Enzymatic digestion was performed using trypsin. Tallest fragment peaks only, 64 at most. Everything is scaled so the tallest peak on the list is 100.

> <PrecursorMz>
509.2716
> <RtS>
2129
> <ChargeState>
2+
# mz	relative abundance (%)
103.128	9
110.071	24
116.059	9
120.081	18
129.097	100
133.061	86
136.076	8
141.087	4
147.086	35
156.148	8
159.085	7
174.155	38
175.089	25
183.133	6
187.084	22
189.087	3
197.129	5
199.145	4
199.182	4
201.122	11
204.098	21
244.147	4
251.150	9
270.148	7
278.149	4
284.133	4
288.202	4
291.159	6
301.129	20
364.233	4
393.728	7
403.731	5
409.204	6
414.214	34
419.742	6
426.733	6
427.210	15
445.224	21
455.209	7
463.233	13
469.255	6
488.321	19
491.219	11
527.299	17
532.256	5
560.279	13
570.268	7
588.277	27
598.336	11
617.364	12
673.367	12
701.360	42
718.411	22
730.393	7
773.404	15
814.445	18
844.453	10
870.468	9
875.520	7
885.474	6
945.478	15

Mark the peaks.
110.071 imm H | 133.061 y1 | 136.076 imm Y | 204.098 y2 | 270.148 b3-H2O | 364.233 internal HLL | 414.214 internal IYH | 527.299 internal IYHL | 560.279 a5 | 570.268 b5-H2O | 588.277 b5 | 673.367 a6 | 701.360 b6 | 730.393 y6 | 814.445 b7 | 885.474 b8

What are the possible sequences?
* SSIYHLLAN [98%]

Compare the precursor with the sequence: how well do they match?
Calculated m/z 509.2718 implies an error of -0.4 ppm.

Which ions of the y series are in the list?
y1, y2 and y6.

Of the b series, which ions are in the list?
b5, b6, b7 and b8.